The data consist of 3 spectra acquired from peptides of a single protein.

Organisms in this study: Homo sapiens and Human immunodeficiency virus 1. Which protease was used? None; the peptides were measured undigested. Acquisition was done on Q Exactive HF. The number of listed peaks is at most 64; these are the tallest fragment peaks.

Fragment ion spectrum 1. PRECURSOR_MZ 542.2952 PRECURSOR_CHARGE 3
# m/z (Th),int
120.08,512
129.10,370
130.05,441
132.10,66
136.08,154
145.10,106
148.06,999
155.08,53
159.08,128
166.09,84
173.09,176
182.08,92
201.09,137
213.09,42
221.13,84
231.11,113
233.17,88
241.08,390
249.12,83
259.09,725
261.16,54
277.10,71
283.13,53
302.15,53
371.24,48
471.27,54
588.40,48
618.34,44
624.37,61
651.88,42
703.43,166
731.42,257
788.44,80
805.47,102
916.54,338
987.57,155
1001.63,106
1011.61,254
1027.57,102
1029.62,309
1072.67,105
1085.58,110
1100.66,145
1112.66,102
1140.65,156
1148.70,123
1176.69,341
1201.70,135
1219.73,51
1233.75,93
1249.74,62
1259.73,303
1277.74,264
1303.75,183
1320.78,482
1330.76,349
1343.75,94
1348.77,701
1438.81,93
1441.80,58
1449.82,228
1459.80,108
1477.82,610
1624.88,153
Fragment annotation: 148.06: y1+ | 277.10: y2+ | 1438.81: y12+ | 471.27: b4+ | 618.34: b5+ | 731.42: b6+ | 788.44: b7+ | 916.54: b8+ | 1029.62: b9+ | 1176.69: b10+ | 1277.74: b11+ | 1348.77: b12+ | 1477.82: b13+ | 130.05: y1-H2O+ | 259.09: y2-H2O+ | 1011.61: b9-H2O+ | 1259.73: b11-H2O+ | 1330.76: b12-H2O+ | 1459.80: b13-H2O+ | 159.08: a2+ | 703.43: a6+ | 1001.63: a9+ | 1148.70: a10+ | 1249.74: a11+ | 1320.78: a12+ | 1449.82: a13+ | 1624.88: p+ | 145.10: TA-CO internal | 155.08: TA-H2O internal | 173.09: TA internal | 201.09: AE internal | 221.13: FT-CO internal | 231.11: FT-H2O internal | 233.17: FI-CO internal | 249.12: FT internal | 261.16: FI internal | 120.08: imm. F
Best hit: DAKRFIGKIFTAEE (prob. 0.99)

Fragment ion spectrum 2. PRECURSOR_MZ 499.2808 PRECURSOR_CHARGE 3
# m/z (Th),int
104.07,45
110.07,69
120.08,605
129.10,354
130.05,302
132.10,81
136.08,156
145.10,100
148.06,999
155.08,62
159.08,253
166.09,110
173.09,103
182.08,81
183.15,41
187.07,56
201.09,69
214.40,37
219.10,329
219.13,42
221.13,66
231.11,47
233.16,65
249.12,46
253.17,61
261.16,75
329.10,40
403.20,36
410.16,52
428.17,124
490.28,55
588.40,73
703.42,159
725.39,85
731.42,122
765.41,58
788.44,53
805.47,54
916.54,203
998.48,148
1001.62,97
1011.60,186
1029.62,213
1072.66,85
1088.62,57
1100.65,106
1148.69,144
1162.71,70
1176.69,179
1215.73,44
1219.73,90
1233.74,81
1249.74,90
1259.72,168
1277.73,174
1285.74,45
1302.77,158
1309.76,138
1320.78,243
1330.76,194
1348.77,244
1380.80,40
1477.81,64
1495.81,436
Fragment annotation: 148.06: y1+ | 219.10: y2+ | 765.41: y7+ | 1309.76: y11+ | 1380.80: y12+ | 187.07: b2+ | 731.42: b6+ | 788.44: b7+ | 916.54: b8+ | 1029.62: b9+ | 1176.69: b10+ | 1277.73: b11+ | 1348.77: b12+ | 130.05: y1-H2O+ | 201.09: y2-H2O+ | 1011.60: b9-H2O+ | 1259.72: b11-H2O+ | 1330.76: b12-H2O+ | 159.08: a2+ | 703.42: a6+ | 1001.62: a9+ | 1148.69: a10+ | 1249.74: a11+ | 1320.78: a12+ | 145.10: TA-CO internal | 155.08: TA-H2O internal | 173.09: TA internal | 221.13: FT-CO internal | 231.11: FT-H2O internal | 233.16: FI-CO internal | 249.12: FT internal | 261.16: FI internal | 120.08: imm. F
Best hit: DAKRFIGKIFTAE (prob. 0.99)

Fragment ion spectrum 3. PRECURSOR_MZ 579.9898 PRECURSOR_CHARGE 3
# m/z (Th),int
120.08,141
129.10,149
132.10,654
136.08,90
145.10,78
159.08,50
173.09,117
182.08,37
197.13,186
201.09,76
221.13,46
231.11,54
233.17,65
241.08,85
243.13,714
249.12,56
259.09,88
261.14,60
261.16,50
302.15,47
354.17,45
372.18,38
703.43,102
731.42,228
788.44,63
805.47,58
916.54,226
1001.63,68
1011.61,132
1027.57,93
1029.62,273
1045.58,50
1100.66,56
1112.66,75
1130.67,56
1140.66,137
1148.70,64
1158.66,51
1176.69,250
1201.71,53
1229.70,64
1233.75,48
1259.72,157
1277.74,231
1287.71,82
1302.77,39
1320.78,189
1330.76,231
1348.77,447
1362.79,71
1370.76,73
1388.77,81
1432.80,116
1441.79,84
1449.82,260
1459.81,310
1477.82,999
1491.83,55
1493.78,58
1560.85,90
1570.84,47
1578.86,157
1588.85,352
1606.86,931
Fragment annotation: 132.10: y1+ | 261.14: y2+ | 731.42: b6+ | 788.44: b7+ | 916.54: b8+ | 1029.62: b9+ | 1176.69: b10+ | 1277.74: b11+ | 1348.77: b12+ | 1477.82: b13+ | 1606.86: b14+ | 243.13: y2-H2O+ | 372.18: y3-H2O+ | 1011.61: b9-H2O+ | 1259.72: b11-H2O+ | 1330.76: b12-H2O+ | 1459.81: b13-H2O+ | 1588.85: b14-H2O+ | 159.08: a2+ | 703.43: a6+ | 1001.63: a9+ | 1148.70: a10+ | 1320.78: a12+ | 1449.82: a13+ | 1578.86: a14+ | 145.10: TA-CO internal | 173.09: TA internal | 201.09: AE internal | 221.13: FT-CO internal | 231.11: FT-H2O internal | 233.17: FI-CO internal | 241.08: EE-H2O internal | 249.12: FT internal | 259.09: EE internal | 261.16: FI internal | 120.08: imm. F
Best hit: DAKRFIGKIFTAEEL (prob. 0.99)

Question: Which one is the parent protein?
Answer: Heat shock 70 kDa protein 13 (HSPA13, P48723, Homo sapiens).

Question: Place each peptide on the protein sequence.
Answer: DAKRFIGKIFTAE (98-110), DAKRFIGKIFTAEE (98-111), DAKRFIGKIFTAEEL (98-112).

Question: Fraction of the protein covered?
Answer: In residues: 15 of 471, or 3%.